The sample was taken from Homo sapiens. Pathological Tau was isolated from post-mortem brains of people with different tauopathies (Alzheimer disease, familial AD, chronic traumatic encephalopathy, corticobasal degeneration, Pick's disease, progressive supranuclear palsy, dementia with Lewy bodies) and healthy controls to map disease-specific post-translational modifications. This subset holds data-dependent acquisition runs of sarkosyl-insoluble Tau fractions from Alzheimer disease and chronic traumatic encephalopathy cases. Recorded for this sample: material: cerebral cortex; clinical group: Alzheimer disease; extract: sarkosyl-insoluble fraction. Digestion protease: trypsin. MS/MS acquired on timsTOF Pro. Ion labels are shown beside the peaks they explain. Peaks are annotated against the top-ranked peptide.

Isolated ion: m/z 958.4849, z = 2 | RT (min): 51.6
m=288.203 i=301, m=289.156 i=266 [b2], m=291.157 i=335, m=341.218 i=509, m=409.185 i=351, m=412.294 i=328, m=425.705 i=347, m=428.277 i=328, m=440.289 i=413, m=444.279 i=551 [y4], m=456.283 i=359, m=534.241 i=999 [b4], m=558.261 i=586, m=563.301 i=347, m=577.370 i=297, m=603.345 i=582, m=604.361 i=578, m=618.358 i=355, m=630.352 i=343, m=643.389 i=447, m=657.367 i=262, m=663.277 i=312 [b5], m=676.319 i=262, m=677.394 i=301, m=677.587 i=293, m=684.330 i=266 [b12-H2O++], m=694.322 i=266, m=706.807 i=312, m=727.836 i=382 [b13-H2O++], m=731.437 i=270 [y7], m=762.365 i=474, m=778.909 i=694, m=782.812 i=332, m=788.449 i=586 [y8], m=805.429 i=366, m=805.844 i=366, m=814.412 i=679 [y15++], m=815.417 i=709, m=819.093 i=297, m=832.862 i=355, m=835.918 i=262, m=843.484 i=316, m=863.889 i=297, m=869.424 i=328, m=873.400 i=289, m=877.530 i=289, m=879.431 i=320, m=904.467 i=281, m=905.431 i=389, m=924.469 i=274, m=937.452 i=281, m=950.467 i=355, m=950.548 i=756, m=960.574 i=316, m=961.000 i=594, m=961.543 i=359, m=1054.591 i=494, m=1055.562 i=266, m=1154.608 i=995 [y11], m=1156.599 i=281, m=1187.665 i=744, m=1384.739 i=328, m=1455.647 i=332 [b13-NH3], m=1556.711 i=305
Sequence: (+26)-VYAC(pam)EVTHQGLSSPVTK [tentative, 40%]; else anything else [tentative, 60%]